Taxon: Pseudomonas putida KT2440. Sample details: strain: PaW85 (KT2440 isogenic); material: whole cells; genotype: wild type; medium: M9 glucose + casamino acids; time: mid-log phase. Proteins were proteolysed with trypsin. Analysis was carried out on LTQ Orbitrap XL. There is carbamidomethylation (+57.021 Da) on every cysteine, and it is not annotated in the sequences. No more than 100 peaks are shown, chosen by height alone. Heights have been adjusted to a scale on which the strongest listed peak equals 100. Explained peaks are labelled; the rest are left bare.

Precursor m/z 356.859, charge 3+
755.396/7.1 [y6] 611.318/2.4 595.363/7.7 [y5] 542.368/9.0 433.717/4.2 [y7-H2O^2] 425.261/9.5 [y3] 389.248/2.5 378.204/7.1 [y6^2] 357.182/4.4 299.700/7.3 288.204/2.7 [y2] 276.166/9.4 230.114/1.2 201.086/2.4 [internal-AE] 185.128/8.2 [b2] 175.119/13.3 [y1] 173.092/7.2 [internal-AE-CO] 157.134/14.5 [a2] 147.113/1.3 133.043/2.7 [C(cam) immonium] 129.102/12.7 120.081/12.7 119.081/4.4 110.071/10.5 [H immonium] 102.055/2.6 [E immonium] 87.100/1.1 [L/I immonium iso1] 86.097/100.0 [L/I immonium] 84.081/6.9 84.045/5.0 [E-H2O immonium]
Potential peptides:
* LAECGIHLR - firm, 99%
Elemental formula: C45H77N15O13S
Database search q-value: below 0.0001
From protein: Diaminopimelate decarboxylase (lysA-II, Q88CF4)
Location: 224-232
Organism: Pseudomonas putida